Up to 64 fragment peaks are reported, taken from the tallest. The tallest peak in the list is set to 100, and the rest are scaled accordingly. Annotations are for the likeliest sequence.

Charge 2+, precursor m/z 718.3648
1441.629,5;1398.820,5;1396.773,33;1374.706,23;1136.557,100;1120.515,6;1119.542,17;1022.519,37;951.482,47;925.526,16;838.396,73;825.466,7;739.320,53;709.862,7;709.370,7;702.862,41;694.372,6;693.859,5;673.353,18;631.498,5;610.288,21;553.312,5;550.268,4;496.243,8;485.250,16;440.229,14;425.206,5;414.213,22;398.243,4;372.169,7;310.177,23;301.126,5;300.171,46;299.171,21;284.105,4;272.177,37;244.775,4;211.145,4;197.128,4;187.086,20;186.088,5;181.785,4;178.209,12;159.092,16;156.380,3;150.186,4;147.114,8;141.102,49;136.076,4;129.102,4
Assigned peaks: 147.11 = y1, 310.18 = y2, 425.21 = y3, 496.24 = y4, 610.29 = y5, 739.32 = y6, 838.40 = y7, 951.48 = y8, 1022.52 = y9, 1136.56 = y10, 300.17 = b2, 414.21 = b3, 485.25 = b4, 129.10 = y1-H2O, 1119.54 = y10-NH3, 272.18 = a2, 709.37 = precursor-H2O²⁺, 709.86 = precursor-NH3²⁺, 186.09 = int(NA), 299.17 = int(NAL), 372.17 = int(WNA), 398.24 = int(NALV), 136.08 = immonium Y, 159.09 = immonium W
Sequences that fit:
  LWNALVENADYK [99%]
Formula: C66H98N16O20
Theoretical neutral mass: 1434.7143 Da
Error: +0.5 ppm
Intensity explained: 66%
Source protein: Muskelin isoform X1 (LOC113503362, A0A7E5WL36)
Protein positions: 207-218
Protein's organism: Trichoplusia ni

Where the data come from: The study's record names Spodoptera frugiperda and Trichoplusia ni. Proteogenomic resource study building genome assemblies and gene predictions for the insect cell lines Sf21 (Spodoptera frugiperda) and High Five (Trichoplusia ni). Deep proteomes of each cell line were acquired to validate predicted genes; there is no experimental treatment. Proteolysis was carried out with trypsin. Note that fragments of known charge are reported as if singly charged.